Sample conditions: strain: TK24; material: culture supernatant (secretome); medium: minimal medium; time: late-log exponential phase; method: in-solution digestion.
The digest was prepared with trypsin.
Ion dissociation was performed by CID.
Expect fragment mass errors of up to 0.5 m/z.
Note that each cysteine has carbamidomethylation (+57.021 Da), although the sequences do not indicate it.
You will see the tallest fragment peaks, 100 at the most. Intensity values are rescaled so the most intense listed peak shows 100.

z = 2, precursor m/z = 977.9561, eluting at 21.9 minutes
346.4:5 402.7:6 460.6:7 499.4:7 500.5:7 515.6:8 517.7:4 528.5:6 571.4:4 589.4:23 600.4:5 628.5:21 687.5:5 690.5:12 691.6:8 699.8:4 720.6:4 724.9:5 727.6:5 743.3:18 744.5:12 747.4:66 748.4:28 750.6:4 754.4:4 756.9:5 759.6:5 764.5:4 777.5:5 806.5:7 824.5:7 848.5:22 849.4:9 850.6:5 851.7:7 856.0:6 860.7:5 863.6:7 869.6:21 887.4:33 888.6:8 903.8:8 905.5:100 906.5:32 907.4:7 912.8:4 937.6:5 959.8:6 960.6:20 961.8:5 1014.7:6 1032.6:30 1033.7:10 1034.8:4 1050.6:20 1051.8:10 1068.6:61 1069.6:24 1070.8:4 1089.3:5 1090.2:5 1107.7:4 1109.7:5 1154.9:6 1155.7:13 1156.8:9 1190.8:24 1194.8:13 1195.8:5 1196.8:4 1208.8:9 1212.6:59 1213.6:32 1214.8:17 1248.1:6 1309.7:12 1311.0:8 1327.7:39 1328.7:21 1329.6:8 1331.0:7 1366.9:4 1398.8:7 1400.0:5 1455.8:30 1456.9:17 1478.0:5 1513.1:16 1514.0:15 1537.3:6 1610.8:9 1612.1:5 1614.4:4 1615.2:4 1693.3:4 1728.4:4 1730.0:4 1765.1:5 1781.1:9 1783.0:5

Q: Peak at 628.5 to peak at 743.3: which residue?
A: The separation is 114.8, consistent with aspartate (D) at residue mass 115.0.

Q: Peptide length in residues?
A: The peptide is 20 residues long.

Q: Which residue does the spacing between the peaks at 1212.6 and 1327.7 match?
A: Delta = 115.1; match: aspartate (D) (residue mass 115.0).

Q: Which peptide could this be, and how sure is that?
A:
- IIDTGGADGSYGTGTEDAVR - secure

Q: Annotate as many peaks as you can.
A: 905.5: y9 | 747.4: y7 | 1068.6: y10 | 1212.6: y12 | 1327.7: y13 | 887.4: b10 | 1213.6: y12+i | 906.5: y9+i | 1032.6: b11-H2O | 1455.8: y15 | 748.4: y7+i | 1069.6: y10+i | 589.4: y5 | 848.5: y8 | 1328.7: y13+i | 628.5: b7 | 869.6: b10-H2O | 1050.6: b11 | 743.3: b8 | 1456.9: y15+i | 1155.7: y11 | 1309.7: y13-H2O | 690.5: y6 | 1051.8: b11+i | 1033.7: b11-H2O+i | 1156.8: y11+i | 1610.8: b17 | 849.4: y8+i | 500.5: b5 | 1398.8: y14 | 600.4: a7 | 1400.0: y14+i | 571.4: y5-H2O

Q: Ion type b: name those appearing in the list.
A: b5, b7, b8, b10, b11 and b17.

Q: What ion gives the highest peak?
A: What appears at m/z 905.5 is y9, namely the last 9 residues (GTGTEDAVR), charge 1+.

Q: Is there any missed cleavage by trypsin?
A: None were missed.

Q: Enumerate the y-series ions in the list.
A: y5, y6, y7, y8, y9, y10, y11, y12, y13, y14 and y15.